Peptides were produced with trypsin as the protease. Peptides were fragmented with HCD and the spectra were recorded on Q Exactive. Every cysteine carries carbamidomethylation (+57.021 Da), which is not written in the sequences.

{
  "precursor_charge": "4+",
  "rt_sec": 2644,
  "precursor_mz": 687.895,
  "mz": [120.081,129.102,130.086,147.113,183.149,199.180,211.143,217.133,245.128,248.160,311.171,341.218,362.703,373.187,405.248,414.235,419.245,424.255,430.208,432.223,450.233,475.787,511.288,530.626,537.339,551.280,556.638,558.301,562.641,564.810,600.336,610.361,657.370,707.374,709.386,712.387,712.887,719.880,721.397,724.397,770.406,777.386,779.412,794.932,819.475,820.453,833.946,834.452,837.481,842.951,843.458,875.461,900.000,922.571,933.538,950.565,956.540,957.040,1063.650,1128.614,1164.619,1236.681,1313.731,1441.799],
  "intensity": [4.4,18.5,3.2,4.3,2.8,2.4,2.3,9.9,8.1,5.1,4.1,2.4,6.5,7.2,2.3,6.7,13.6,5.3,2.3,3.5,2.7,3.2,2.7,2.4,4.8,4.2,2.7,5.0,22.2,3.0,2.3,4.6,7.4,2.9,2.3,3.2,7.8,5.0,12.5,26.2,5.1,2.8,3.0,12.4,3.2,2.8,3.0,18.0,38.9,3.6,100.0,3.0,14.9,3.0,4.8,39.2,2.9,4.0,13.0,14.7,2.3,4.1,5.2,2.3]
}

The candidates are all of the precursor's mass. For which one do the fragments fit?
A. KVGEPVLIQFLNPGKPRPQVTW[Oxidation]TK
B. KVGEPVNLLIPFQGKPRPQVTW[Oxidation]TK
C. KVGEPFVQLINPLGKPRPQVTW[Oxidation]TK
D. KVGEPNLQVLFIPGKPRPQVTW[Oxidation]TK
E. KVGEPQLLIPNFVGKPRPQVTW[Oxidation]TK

Option: B; peptide: KVGEPVNLLIPFQGKPRPQVTW[Oxidation]TK. b and y ions matched: 14 for A, 27 for B, 12 for C, 11 for D and 11 for E.

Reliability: 90%
Labelled peaks: y1 = 147.11 | y2 = 248.16 | y3 = 450.23 | y4 = 551.28 | y7 = 875.46 | y9 = 1128.61 | y9^2+ = 564.81 | y11 = 1313.73 | y11^2+ = 657.37 | y12 = 1441.80 | y12^2+ = 721.40 | y13^2+ = 794.93 | y14^2+ = 843.46 | y14^3+ = 562.64 | y15^2+ = 900.00 | y15^3+ = 600.34 | y16^2+ = 956.54 | b4 = 414.24 | b5 = 511.29 | b6 = 610.36 | b7 = 724.40 | b7^2+ = 362.70 | b8 = 837.48 | b8^2+ = 419.25 | b9 = 950.57 | b9^2+ = 475.79 | b10 = 1063.65 | y1-18 = 129.10 | y1-17 = 130.09 | y3-18 = 432.22 | y12-18^2+ = 712.39 | y12-17^2+ = 712.89 | y14-18^2+ = 834.45 | b2-17 = 211.14 | b7-17 = 707.37 | b8-18 = 819.48 | b8-17 = 820.45 | b9-17 = 933.54 | a9 = 922.57 | internal PF-28 = 217.13 | internal PF = 245.13 | internal PVN = 311.17 | internal NLL = 341.22 | internal PFQ = 373.19 | internal PVNL = 424.26 | internal PFQG = 430.21 | internal PVNLL = 537.34 | internal PFQGK = 558.30 | F immonium = 120.08 | y16^2+ isotope = 957.04